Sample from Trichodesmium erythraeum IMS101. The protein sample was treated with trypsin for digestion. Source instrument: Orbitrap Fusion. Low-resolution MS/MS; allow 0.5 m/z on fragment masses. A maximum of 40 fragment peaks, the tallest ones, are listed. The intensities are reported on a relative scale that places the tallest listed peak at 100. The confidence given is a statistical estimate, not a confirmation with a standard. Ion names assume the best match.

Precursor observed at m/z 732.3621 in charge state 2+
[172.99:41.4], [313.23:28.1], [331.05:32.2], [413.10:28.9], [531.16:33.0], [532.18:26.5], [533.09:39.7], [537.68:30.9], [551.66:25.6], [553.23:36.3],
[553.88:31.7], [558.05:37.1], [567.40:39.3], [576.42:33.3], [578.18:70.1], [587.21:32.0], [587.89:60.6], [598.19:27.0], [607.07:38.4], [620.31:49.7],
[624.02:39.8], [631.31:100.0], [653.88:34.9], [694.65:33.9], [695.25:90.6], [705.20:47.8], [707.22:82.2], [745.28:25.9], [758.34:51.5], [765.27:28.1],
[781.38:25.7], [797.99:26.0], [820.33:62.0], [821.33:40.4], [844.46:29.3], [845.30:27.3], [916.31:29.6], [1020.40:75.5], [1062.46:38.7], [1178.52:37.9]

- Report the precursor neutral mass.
  Evaluating 2 × (m/z − 1.00728) gives 1462.710 Da.

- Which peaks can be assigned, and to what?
  y4 at 578.18; y5 +E at 707.22; y6 +I at 820.33; y8 +SL at 1020.40; y10 +GT at 1178.52; b2 +TA at 172.99; b6 at 531.16; y7-NH3 at 916.31; y6 isotope at 821.33

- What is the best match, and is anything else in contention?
  TAIGTSLIEENC[+57.0215]R
Probability: 99%

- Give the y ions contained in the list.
  y4, y5, y6, y8 and y10.

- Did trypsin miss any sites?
  None.

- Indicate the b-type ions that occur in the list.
  b2 and b6.

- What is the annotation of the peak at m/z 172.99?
  For m/z 172.99, the assignment is b2: the first 2 residues (TA), charge 1+.